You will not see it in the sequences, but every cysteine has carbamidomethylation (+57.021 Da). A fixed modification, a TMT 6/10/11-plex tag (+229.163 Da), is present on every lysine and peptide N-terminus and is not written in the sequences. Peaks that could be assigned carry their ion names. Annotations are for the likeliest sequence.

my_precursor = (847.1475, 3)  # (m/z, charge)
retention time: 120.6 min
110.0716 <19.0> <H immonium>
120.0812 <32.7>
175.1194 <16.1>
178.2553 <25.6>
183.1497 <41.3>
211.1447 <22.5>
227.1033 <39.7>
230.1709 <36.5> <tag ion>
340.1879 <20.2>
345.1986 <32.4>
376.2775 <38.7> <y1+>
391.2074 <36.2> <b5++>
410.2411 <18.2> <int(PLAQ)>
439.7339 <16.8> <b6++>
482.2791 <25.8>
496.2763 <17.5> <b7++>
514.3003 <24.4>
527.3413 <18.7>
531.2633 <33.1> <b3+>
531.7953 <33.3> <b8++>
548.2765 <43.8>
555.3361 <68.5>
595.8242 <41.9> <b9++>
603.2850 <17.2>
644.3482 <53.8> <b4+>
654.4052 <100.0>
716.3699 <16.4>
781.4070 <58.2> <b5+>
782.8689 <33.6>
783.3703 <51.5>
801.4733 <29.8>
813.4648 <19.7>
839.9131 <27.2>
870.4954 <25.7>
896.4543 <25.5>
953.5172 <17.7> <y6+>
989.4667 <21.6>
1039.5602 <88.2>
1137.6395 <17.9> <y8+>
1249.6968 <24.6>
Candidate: GDEIHPLAQIVAIADLYDK (confident, 98%)
Molecular formula: C110[13C]8H189N25[15N]2O34; Intensity explained: 33%; Cleavages seen: 10 of 18; Protein match: Metal dependent phosphohydrolase (Dhaf_3058, B8G020); Residues: 231-249; Protein's organism: Desulfitobacterium hafniense; Neutral mass: 2538.421 Da; Order not fixed by the main ion series: G1-E3, I10-V11, A12-I13, A14-D18

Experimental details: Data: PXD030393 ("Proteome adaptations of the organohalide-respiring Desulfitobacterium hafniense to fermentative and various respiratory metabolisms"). The sample under study is from Desulfitobacterium hafniense DCB-2. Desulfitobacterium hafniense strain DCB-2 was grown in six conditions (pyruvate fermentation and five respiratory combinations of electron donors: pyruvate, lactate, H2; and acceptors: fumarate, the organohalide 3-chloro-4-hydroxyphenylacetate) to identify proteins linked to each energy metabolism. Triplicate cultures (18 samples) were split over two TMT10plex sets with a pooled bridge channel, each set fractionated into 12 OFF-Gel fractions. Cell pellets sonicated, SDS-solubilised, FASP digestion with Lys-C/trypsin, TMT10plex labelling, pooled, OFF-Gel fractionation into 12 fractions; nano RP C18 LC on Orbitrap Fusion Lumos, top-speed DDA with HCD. Sample details: strain: DCB-2; material: cells; extract: OFF-Gel peptide fraction; fraction: 01. Proteins were proteolysed with trypsin. Fragmentation: HCD; instrument: Orbitrap Fusion Lumos.